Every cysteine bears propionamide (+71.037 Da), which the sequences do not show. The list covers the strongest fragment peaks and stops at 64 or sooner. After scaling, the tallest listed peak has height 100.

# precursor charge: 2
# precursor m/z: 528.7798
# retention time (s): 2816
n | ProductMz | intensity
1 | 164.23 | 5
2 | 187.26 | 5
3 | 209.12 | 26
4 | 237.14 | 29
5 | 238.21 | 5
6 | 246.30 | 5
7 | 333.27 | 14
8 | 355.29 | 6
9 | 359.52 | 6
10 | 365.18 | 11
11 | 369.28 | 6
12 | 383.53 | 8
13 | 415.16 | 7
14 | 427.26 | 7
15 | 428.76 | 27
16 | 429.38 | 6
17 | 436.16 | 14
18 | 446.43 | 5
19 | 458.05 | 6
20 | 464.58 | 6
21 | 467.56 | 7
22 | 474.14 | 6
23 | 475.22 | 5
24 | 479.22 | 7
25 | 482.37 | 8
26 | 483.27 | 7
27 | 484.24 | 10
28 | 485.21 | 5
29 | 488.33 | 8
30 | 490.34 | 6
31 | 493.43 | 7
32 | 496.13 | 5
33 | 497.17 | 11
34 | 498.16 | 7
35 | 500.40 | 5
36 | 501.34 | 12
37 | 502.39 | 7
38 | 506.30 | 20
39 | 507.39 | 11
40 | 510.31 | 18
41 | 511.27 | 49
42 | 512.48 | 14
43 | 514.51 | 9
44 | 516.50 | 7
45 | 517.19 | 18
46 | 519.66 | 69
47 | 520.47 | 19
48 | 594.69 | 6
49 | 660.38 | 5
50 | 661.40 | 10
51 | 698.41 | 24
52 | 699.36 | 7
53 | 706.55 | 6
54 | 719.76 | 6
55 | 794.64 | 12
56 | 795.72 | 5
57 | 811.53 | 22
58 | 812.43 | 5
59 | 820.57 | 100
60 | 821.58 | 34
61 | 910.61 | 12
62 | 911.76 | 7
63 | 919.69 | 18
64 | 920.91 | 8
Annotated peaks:
y2 +VK: 246.30
y3 +L: 359.52
y4 +E: 488.33
y6 +MS: 706.55
y7 +N: 820.57
y8 +V: 919.69
b2 +HV: 237.14
b4 +NM: 482.37
b6 +SE: 698.41
b7 +L: 811.53
b8 +V: 910.61
b3-H2O: 333.27
parent-H2O++: 519.66
b6 iso1: 699.36
b7 iso1: 812.43
y7 iso1: 821.58
b8 iso1: 911.76
Putative peptide: HVNMSELVK - very high
Mods: none
Elemental formula: C45H77N13O14S
Monoisotopic mass: 1055.5434 Da
Mass error: +1.6 ppm
Bond coverage: 8 of 8
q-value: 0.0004
Protein: Microtubule-associated protein 1 light chain 3 alpha (MAP1LC3A, Q9H492)
Position in protein: 57-65
Specificity: one end was not made by the enzyme
Order not shown by the fragments: none

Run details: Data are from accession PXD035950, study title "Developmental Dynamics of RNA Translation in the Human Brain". Biological source: Homo sapiens. Size-selected gel bands cut and in-gel trypsin digested; peptides extracted with acetonitrile/formic acid; nano reverse-phase C18 LC (2.6 µm beads, 30 cm) gradient; LTQ Orbitrap Velos Pro data-dependent MS/MS, label-free. Sample conditions: material: neurons. The protease used was trypsin. Recorded with CID fragmentation (instrument: LTQ Orbitrap Velos). Fragment masses are of low resolution, good to about 0.5 m/z.